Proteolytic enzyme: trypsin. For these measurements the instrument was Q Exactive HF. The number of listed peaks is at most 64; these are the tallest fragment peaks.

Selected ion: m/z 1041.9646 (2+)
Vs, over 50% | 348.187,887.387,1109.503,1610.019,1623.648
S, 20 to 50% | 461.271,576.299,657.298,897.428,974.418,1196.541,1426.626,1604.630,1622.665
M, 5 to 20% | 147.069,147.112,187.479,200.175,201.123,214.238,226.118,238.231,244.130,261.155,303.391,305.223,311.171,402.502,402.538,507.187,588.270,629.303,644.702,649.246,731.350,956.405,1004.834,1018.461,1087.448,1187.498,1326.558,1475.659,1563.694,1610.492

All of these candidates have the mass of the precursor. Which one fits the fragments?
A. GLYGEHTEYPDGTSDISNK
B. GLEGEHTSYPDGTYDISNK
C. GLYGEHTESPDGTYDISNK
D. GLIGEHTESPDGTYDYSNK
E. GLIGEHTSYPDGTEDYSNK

The answer is GLYGEHTESPDGTYDISNK, option C. The b and y ions that match come to 11 for A, 9 for B, 14 for C, 3 for D and 3 for E.

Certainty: firm, 99%
Explained peaks: 147.112 is y1+, 201.123 is int IS, 244.130 is y2-NH3+, 261.155 is y2+, 348.187 is y3+, 461.271 is y4+, 576.299 is y5+, 629.303 is a6+, 649.246 is int PDGTYD, 657.298 is b6+, 887.387 is b8+, 897.428 is y8+, 956.405 is b9-H2O+, 974.418 is b9+, 1109.503 is y10+, 1196.541 is y11+, 1326.558 is b13-H2O+, 1426.626 is y13+, 1563.694 is y14+, 1622.665 is b15+